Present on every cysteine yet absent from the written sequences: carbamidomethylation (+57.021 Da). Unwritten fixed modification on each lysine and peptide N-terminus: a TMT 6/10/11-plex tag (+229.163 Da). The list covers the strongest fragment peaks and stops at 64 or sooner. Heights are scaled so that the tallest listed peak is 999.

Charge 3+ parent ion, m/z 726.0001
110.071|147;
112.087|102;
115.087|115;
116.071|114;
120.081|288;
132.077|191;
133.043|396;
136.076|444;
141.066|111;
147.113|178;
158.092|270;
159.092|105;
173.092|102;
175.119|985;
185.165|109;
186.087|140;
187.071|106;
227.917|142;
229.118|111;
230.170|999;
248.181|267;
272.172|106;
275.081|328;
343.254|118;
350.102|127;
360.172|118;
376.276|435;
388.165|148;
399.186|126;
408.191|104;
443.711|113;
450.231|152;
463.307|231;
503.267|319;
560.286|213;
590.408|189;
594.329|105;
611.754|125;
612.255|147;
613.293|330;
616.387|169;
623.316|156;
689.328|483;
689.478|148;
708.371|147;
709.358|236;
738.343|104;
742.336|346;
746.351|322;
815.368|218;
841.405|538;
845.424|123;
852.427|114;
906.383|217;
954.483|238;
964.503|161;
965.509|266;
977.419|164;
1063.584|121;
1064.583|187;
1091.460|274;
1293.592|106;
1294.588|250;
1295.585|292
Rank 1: SADGEGCANMLVEYSTSR, probability 0.99
PTMs: only the fixed ones | Bond coverage: 13 of 17 | Protein's organism: Homo sapiens | Observed mass: 2174.978 Da
What each peak is: 230.170 -> tag ion, 175.119 -> y1, 841.405 -> y7, 689.328 -> b5, 136.076 -> imm. Y, 133.043 -> imm. C(cam), 742.336 -> y6, 613.293 -> y5, 746.351 -> b6, 503.267 -> b3, 1091.460 -> b9, 158.092 -> y1-NH3, 954.483 -> y8, 906.383 -> b7, 560.286 -> b4, 977.419 -> b8, 450.231 -> y4, 112.087 -> imm. R-NH3

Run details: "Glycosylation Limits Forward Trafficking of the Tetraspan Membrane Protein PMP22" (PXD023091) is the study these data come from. Sampled organism(s): Homo sapiens. The digestion used trypsin. For these spectra the fragmentation method was HCD.